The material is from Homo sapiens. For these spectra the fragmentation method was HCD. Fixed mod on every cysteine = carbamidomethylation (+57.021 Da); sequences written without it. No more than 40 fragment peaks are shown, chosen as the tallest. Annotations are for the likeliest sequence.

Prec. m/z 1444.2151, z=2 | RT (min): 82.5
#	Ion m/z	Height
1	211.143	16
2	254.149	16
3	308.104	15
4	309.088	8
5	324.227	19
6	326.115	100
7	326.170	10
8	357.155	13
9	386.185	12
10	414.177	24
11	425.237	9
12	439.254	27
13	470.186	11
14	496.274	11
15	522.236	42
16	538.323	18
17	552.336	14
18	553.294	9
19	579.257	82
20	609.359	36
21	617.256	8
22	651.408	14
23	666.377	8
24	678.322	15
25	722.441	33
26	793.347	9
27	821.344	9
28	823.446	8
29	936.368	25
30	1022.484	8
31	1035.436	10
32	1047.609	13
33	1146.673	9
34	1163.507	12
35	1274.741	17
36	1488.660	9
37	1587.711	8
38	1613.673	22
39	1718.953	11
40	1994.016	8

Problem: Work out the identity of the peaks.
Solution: 326.115 y(2)+ +CF; 522.236 y(4)+ +PV; 579.257 y(5)+ +G; 678.322 y(6)+ +V; 793.347 y(7)+ +D; 1613.673 y(14)+; 211.143 b(2)+ +LP; 324.227 b(3)+ +I; 552.336 b(5)+ +ID; 651.408 b(6)+ +V; 722.441 b(7)+ +A; 1047.609 b(10)+ +PLD; 1146.673 b(11)+ +V; 1274.741 b(13)+ +GA; 308.104 y(2)-H2O+; 254.149 int. VGP; 326.170 int. PLD; 357.155 int. PVC; 414.177 int. GPVC; 425.237 int. PLDV; 439.254 int. PIID; 470.186 int. PDQE; 538.323 int. PIIDV; 553.294 int. PLDVGA; 609.359 int. PIIDVA; 617.256 int. PDQEF

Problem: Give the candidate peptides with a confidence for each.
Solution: LPIIDVAPLDVGAPDQEFGFDVGPVCF
Confidence in the match: 99%